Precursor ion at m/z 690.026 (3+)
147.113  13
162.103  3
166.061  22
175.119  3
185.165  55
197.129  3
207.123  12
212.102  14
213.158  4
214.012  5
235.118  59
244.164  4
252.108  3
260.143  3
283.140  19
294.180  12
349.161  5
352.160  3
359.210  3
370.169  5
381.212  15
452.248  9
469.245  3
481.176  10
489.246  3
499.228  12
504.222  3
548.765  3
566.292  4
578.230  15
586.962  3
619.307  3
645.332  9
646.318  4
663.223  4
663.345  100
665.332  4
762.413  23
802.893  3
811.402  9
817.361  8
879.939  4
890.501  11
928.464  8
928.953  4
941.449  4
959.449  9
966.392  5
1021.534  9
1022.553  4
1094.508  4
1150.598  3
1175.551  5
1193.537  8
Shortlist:
1) VIPHNNDKEMKVPNASFK [almost certain, 99%]
Molecular formula: C91H146N26O27S
Theoretical neutral mass: 2067.0571 Da
Intensity explained: 78%
Bonds covered: 13 of 17
Order taken from the database: V1-I2, N5-K8
Fragment ions: 147.113 y1; 294.180 y2; 381.212 y3; 452.248 y4; 566.292 y5; 663.345 y6; 762.413 y7; 890.501 y8; 1021.534 y9; 1150.598 y10; 811.402 y14²⁺; 879.939 y15²⁺; 928.464 y16²⁺; 619.307 y16³⁺; 213.158 b2; 645.332 y6-H2O; 646.318 y6-NH3; 802.893 y14-NH3²⁺; 185.165 a2; 197.129 int(VP); 207.123 int(PH-CO); 212.102 int(PN); 235.118 int(PH); 252.108 int(HN); 260.143 int(MK); 283.140 int(PNA); 349.161 int(PHN); 359.210 int(MKV); 370.169 int(PNAS); 481.176 int(HNND); 578.230 int(PHNND)

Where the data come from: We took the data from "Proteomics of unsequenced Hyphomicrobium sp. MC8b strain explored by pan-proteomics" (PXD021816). Biological source: Hyphomicrobium sp. MC8b. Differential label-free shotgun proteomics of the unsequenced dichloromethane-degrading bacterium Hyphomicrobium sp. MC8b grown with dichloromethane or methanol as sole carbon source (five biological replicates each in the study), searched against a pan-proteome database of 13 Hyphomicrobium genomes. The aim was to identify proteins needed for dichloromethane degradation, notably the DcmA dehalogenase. Conditions of this sample: strain: MC8b; material: cells; medium: mineral minimal medium; time: exponential phase; genome: PRJEB40967. The peptides result from digestion with trypsin. Spectrometer: Q Exactive HF.